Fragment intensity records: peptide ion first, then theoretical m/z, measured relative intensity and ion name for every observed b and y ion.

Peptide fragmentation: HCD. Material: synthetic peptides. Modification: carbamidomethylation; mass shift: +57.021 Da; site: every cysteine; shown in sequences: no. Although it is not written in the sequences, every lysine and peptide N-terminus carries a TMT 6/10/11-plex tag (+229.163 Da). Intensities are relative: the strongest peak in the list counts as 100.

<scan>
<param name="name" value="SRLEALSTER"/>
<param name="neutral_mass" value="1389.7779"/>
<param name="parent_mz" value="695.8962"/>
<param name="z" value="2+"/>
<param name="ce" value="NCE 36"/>
<mz_values>175.119 304.162 317.202 393.737 405.209 450.279 473.303 492.241 493.795 537.799 544.319 586.387 605.325 608.840 676.362 715.430 786.467 805.405 899.551 918.489 986.583 1087.631 1216.673</mz_values>
<intensity_values>100 6 4 3 4 4 12 4 6 4 6 2 4 25 25 17 4 9 6 19 5 5 51</intensity_values>
<ann>"y(1)" "y(2)" "b(1)" "b(5)²⁺" "y(3)" "b(6)²⁺" "b(2)" "y(4)" "b(7)²⁺" "y(9)²⁺" "b(8)²⁺" "b(3)" "y(5)" "b(9)²⁺" "y(6)" "b(4)" "b(5)" "y(7)" "b(6)" "y(8)" "b(7)" "b(8)" "b(9)"</ann>
</scan>

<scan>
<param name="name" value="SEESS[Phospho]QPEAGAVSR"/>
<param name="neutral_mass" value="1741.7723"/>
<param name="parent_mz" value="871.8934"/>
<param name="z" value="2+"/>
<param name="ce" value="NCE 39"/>
<mz_values>175.119 262.151 317.202 446.245 489.278 560.315 575.287 662.319 786.410 914.469</mz_values>
<intensity_values>100 14 32 37 10 47 43 14 56 16</intensity_values>
<ann>"y(1)" "y(2)" "b(1)" "b(2)" "y(5)" "y(6)" "b(3)" "b(4)" "y(8)" "y(9)"</ann>
</scan>

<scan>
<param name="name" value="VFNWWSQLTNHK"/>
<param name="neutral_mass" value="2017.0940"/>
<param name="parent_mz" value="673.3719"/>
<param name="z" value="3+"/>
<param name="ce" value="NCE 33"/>
<mz_values>257.171 314.192 329.239 364.716 376.276 421.258 485.288 513.335 528.804 590.350 621.843 627.378 728.425 771.904 776.429 821.920 841.509 845.439 962.509 969.568 1049.541 1056.600 1177.599 1290.683 1391.731</mz_values>
<intensity_values>35 29 19 29 83 22 10 68 19 40 10 62 91 4 100 10 30 12 30 11 23 25 24 8 4</intensity_values>
<ann>"y(2)²⁺" "y(3)²⁺" "b(1)" "y(4)²⁺" "y(1)" "y(5)²⁺" "y(6)²⁺" "y(2)" "y(7)²⁺" "b(3)" "y(8)²⁺" "y(3)" "y(4)" "y(10)²⁺" "b(4)" "b(11)²⁺" "y(5)" "y(11)²⁺" "b(5)" "y(6)" "b(6)" "y(7)" "b(7)" "b(8)" "b(9)"</ann>
</scan>

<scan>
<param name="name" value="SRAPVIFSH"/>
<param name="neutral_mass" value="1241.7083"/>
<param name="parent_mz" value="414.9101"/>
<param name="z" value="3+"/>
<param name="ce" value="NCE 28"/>
<mz_values>156.077 237.155 243.109 272.674 321.200 350.195 370.734 390.177 427.276 473.303 500.811 503.261 544.327 602.330 699.382 740.462 853.546 1000.614</mz_values>
<intensity_values>79 11 15 4 1 4 16 6 44 1 67 8 100 2 3 5 9 1</intensity_values>
<ann>"y(1)" "b(2)²⁺" "y(2)" "b(3)²⁺" "b(4)²⁺" "y(6)²⁺" "b(5)²⁺" "y(3)" "b(6)²⁺" "b(2)" "b(7)²⁺" "y(4)" "b(8)²⁺" "y(5)" "y(6)" "b(5)" "b(6)" "b(7)"</ann>
</scan>

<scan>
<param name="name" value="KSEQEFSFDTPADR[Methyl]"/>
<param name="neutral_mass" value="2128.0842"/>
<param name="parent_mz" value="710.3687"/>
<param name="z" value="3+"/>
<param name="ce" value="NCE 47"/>
<mz_values>189.135 236.629 294.218 304.162 337.734 375.199 402.255 466.284 472.251 530.806 573.299 587.428 604.340 647.856 674.460 688.326 778.904 803.503 835.394 922.427 931.561 1060.604 1069.495</mz_values>
<intensity_values>100 2 6 4 7 4 33 22 17 37 30 5 9 6 2 5 4 4 2 3 3 2 2</intensity_values>
<ann>"y(1)" "y(4)²⁺" "b(1)²⁺" "y(2)" "b(2)²⁺" "y(3)" "b(3)²⁺" "b(4)²⁺" "y(4)" "b(5)²⁺" "y(5)" "b(1)" "b(6)²⁺" "b(7)²⁺" "b(2)" "y(6)" "b(9)²⁺" "b(3)" "y(7)" "y(8)" "b(4)" "b(5)" "y(9)"</ann>
</scan>

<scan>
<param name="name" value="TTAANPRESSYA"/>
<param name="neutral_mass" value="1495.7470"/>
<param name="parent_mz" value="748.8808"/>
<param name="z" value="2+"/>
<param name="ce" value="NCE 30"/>
<mz_values>253.118 331.218 340.150 427.182 432.266 471.272 503.303 535.793 574.340 579.309 622.825 688.383 704.357 712.326 809.379 923.422 994.459 1065.496 1166.544</mz_values>
<intensity_values>24 48 3 2 27 30 27 16 29 10 20 100 48 3 29 9 14 15 31</intensity_values>
<ann>"y(2)" "b(1)" "y(3)" "y(4)" "b(2)" "b(7)²⁺" "b(3)" "b(8)²⁺" "b(4)" "b(9)²⁺" "b(10)²⁺" "b(5)" "b(11)²⁺" "y(6)" "y(7)" "y(8)" "y(9)" "y(10)" "y(11)"</ann>
</scan>

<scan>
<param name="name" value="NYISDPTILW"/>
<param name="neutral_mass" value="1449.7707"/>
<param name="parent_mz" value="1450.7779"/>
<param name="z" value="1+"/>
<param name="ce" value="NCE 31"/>
<mz_values>344.213 507.276 620.361 629.366 707.393 822.419 919.472 1020.520 1133.604 1246.688</mz_values>
<intensity_values>8 21 20 1 11 100 2 17 14 11</intensity_values>
<ann>"b(1)" "b(2)" "b(3)" "y(5)" "b(4)" "b(5)" "b(6)" "b(7)" "b(8)" "b(9)"</ann>
</scan>

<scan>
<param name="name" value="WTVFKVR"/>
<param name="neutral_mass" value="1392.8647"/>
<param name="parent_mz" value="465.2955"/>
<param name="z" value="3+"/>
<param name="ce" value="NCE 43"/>
<mz_values>175.119 274.187 316.226 389.760 416.250 439.295 489.819 517.297 560.850 610.384 616.366 631.445 763.434 778.514 877.582 978.630</mz_values>
<intensity_values>100 11 3 5 32 6 15 47 25 9 24 2 9 8 5 10</intensity_values>
<ann>"y(1)" "y(2)" "y(3)²⁺" "y(4)²⁺" "b(1)" "y(5)²⁺" "y(6)²⁺" "b(2)" "b(5)²⁺" "b(6)²⁺" "b(3)" "y(3)" "b(4)" "y(4)" "y(5)" "y(6)"</ann>
</scan>

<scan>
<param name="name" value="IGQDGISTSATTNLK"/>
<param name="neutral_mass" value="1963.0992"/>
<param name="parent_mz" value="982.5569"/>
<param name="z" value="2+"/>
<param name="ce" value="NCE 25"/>
<mz_values>343.254 376.276 400.276 489.360 528.334 603.403 643.361 700.383 704.450 805.498 811.433 813.467 876.535 900.499 963.567 1001.547 1064.615 1088.578 1151.647 1159.616 1260.663 1264.731 1321.752 1436.779 1475.754 1564.838 1588.838 1621.859</mz_values>
<intensity_values>31 35 6 11 11 12 100 5 10 10 4 24 8 9 11 6 9 5 23 6 5 2 50 6 5 2 9 13</intensity_values>
<ann>"b(1)" "y(1)" "b(2)" "y(2)" "b(3)" "y(3)" "b(4)" "b(5)" "y(4)" "y(5)" "y(14)²⁺" "b(6)" "y(6)" "b(7)" "y(7)" "b(8)" "y(8)" "b(9)" "y(9)" "b(10)" "b(11)" "y(10)" "y(11)" "y(12)" "b(13)" "y(13)" "b(14)" "y(14)"</ann>
</scan>

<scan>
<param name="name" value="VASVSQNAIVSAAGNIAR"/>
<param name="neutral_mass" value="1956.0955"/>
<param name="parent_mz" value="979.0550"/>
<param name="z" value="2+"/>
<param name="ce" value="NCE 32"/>
<mz_values>175.119 246.156 329.239 359.240 400.276 487.308 530.305 586.376 601.342 672.379 673.408 759.411 801.467 858.479 915.510 971.563 986.547 1042.600 1099.631 1156.643 1198.699 1284.702 1285.731 1356.768 1371.734 1427.806 1470.802 1557.834 1598.870 1628.871 1782.991</mz_values>
<intensity_values>39 7 100 3 67 74 14 63 18 21 32 51 26 50 38 43 51 29 43 38 37 26 21 6 97 7 25 56 5 80 9</intensity_values>
<ann>"y(1)" "y(2)" "b(1)" "y(3)" "b(2)" "b(3)" "y(5)" "b(4)" "y(6)" "y(7)" "b(5)" "y(8)" "b(6)" "y(9)" "b(7)" "y(10)" "b(8)" "y(11)" "b(9)" "y(12)" "b(10)" "y(13)" "b(11)" "b(12)" "y(14)" "b(13)" "y(15)" "y(16)" "b(15)" "y(17)" "b(17)"</ann>
</scan>

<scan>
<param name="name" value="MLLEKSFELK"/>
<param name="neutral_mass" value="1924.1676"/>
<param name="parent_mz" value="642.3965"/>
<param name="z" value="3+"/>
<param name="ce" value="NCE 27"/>
<mz_values>361.211 376.276 474.295 489.360 537.343 580.859 587.379 605.384 618.402 654.393 669.905 716.421 718.915 726.447 775.457 782.989 852.503</mz_values>
<intensity_values>45 44 20 42 40 49 20 100 50 63 46 29 87 44 35 37 18</intensity_values>
<ann>"b(1)" "y(1)" "b(2)" "y(2)" "b(5)²⁺" "b(6)²⁺" "b(3)" "y(6)²⁺" "y(3)" "b(7)²⁺" "y(7)²⁺" "b(4)" "b(8)²⁺" "y(8)²⁺" "b(9)²⁺" "y(9)²⁺" "y(5)"</ann>
</scan>

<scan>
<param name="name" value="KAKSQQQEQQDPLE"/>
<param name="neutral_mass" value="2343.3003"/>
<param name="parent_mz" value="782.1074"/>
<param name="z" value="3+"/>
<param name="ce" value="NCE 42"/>
<mz_values>148.060 261.145 294.218 329.736 358.197 473.224 508.365 551.881 587.428 615.911 658.465 679.940 743.969 808.490 872.520 936.549 994.062 1230.814</mz_values>
<intensity_values>37 86 15 4 88 5 37 21 63 62 15 100 94 81 41 14 39 6</intensity_values>
<ann>"y(1)" "y(2)" "b(1)²⁺" "b(2)²⁺" "y(3)" "y(4)" "b(3)²⁺" "b(4)²⁺" "b(1)" "b(5)²⁺" "b(2)" "b(6)²⁺" "b(7)²⁺" "b(8)²⁺" "b(9)²⁺" "b(10)²⁺" "b(11)²⁺" "b(5)"</ann>
</scan>

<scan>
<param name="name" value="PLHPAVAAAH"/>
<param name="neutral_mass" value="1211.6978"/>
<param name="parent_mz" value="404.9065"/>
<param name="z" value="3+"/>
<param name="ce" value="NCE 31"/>
<mz_values>156.077 227.114 289.187 298.151 318.677 327.223 337.713 369.188 373.232 422.766 440.307 458.284 468.257 493.803 539.294 577.366 636.346</mz_values>
<intensity_values>100 12 14 7 27 3 6 13 25 17 60 19 17 6 17 35 6</intensity_values>
<ann>"y(1)" "y(2)" "b(3)²⁺" "y(3)" "y(7)²⁺" "b(1)" "b(4)²⁺" "y(4)" "b(5)²⁺" "b(6)²⁺" "b(2)" "b(7)²⁺" "y(5)" "b(8)²⁺" "y(6)" "b(3)" "y(7)"</ann>
</scan>